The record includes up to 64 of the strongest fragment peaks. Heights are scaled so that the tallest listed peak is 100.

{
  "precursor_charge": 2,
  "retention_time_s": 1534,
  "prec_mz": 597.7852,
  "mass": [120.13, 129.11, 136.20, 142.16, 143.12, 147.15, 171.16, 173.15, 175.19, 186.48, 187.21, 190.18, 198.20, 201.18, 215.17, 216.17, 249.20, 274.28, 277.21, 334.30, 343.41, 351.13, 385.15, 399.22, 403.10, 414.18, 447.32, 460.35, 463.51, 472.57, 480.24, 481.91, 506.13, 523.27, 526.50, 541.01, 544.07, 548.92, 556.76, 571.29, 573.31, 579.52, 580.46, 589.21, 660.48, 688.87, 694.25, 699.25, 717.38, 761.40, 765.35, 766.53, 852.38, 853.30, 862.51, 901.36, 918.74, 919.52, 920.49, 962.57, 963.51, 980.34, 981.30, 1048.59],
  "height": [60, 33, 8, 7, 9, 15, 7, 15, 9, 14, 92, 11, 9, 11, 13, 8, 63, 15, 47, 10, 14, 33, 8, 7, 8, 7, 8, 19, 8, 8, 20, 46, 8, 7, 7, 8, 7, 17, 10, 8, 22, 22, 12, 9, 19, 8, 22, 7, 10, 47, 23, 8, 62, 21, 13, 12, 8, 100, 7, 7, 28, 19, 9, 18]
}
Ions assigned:
- y1, 147.15
- y3, 351.13
- y4, 480.24
- y5, 579.52
- y6, 694.25
- y7, 765.35
- y8, 852.38
- y9, 980.34
- b2, 215.17
- b9, 901.36
- b10, 1048.59
- y1-H2O, 129.11
- y9-H2O, 962.57
- y9-NH3, 963.51
- y9-H2O++, 481.91
- a2, 187.21
- imm. F, 120.13
- y7 isotope, 766.53
- y8 isotope, 853.30
- y9 isotope, 981.30
Best match: DVQSADVEGFK
Posterior probability: 0.99
PTMs: none | Molecular formula: C51H79N13O20 | Mass error: -0.5 ppm | Matched intensity: 46% | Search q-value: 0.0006 | Observed mass: 1193.556 Da

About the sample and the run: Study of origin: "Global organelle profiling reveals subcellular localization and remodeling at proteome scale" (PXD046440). Organisms in this study: Homo sapiens and Human coronavirus OC43. Sample conditions: strain: HEK293; material: cells. Protease: trypsin. MS2 spectra: HCD, acquired on Orbitrap Fusion Lumos. Fragment masses are of low resolution, good to about 0.5 m/z.